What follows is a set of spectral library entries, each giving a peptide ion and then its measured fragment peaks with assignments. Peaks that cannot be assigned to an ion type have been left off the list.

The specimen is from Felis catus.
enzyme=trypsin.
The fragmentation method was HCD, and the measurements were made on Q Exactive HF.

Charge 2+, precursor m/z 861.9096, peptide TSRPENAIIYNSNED
134.05[7] = y1 / 136.08[62] = immonium Y /
202.08[46] = int NS / 244.09[35] = int EN /
245.08[43] = y2-H2O / 277.16[11] = int IY /
278.11[35] = int YN / 345.19[10] = b3 /
365.15[8] = int YNS / 445.17[8] = int NSNE /
756.37[53] = b7 / 841.46[50] = a8 /
869.45[99] = b8 / 954.53[71] = a9 /
982.53[100] = b9 / 1145.60[47] = b10 /
1259.65[31] = b11 / 1318.67[17] = a12 /
1346.67[8] = b12
Probability correct: 99%

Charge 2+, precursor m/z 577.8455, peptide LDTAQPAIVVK
84.05[19] = immonium Q-NH3 / 84.08[33] = immonium K-NH3 /
86.10[100] = immonium L/I / 101.07[26] = immonium Q /
129.10[58] = y1-H2O / 130.09[15] = y1-NH3 /
147.11[35] = y1 / 201.12[25] = a2 /
229.12[33] = b2 / 246.18[14] = y2 /
282.18[30] = int PAI / 283.14[2] = int TAQ-H2O /
297.16[5] = int AQP / 301.15[4] = int TAQ /
312.16[15] = b3-H2O / 330.17[13] = b3 /
345.25[16] = y3 / 381.25[29] = int PAIV /
383.19[7] = b4-H2O / 458.33[3] = y4 /
480.32[9] = int PAIVV / 626.42[42] = y6 /
679.34[2] = b7-H2O / 737.46[14] = y7-NH3 /
825.52[3] = y8 / 926.56[6] = y9
Probability correct: 99%

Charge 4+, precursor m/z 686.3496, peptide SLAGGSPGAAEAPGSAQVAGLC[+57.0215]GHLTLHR
200.10[11] = int GAA / 201.12[97] = b2 /
224.10[23] = int GSP-H2O / 226.12[46] = int PGA /
228.13[12] = int VAG / 242.11[35] = int GSP /
242.15[11] = int LAG / 244.16[21] = a3 /
254.15[8] = b3-H2O / 272.16[8] = b3 /
299.17[10] = int AQV / 312.17[34] = y2 /
313.15[29] = int SPGA / 368.19[10] = b5-H2O /
425.26[23] = y3 / 441.21[50] = int PGSAQ /
455.22[12] = b6-H2O / 497.24[44] = y8++ /
526.31[61] = y4 / 540.27[23] = int PGSAQV /
582.30[28] = y10++ / 591.98[70] = y17+++ /
617.83[52] = y11++ / 639.39[34] = y5 /
667.35[29] = y12++ / 722.87[21] = y13-NH3++ /
731.37[23] = y13++ / 751.35[25] = b10-H2O /
769.38[26] = b10 / 833.46[36] = y7 /
838.92[29] = y16++ / 878.93[10] = y17-NH3++ /
887.47[100] = y17++ / 922.97[11] = y18++ /
993.51[57] = y8 / 1106.58[18] = y9 /
1163.61[83] = y10 / 1234.65[89] = y11 /
1333.69[31] = y12
Probability correct: 99%